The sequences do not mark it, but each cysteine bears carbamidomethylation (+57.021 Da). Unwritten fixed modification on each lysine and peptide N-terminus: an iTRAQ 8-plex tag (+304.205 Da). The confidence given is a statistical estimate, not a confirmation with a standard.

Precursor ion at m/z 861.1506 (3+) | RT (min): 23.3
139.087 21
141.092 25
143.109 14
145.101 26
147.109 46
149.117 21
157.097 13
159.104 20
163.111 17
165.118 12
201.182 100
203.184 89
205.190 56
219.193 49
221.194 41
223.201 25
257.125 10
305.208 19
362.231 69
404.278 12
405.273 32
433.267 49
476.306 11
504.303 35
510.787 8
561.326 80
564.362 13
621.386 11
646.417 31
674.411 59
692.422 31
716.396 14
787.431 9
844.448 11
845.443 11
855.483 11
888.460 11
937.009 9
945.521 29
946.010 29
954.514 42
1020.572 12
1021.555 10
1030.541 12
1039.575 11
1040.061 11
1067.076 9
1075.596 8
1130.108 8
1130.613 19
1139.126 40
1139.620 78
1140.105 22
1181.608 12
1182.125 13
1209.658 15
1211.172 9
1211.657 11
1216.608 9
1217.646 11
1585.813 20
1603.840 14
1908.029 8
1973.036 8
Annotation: y(2) (564.362) | y(3) (621.386) | y(4) (692.422) | y(7) (1020.572) | y(7)++ (510.787) | y(13) (1908.029) | y(13)++ (954.514) | y(15)++ (1039.575) | b(1) (362.231) | b(2) (433.267) | b(3) (504.303) | b(4) (561.326) | b(5) (674.411) | b(14)++ (945.521) | y(13)-NH3++ (946.010) | b(14)-NH3++ (937.009) | a(2) (405.273) | a(3) (476.306) | a(5) (646.417) | p-NH3+++ (855.483) | cleaved tag (305.208)
Top hit: GAAGLP[+15.9949]GP[+15.9949]KGDRGDAGP[+15.9949]K
Confidence in the match: 0.70
Other possibilities: none of these (prob. 0.30)
Precursor neutral mass: 2580.430 Da

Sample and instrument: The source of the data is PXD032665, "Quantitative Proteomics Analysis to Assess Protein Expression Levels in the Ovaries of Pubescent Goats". Organism: Capra hircus. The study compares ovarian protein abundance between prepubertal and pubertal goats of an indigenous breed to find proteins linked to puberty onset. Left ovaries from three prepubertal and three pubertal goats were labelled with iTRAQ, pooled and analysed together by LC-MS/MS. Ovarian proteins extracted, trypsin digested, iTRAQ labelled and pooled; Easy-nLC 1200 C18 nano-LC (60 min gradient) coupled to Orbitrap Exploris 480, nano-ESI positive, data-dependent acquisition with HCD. The peptides come from proteins digested with trypsin.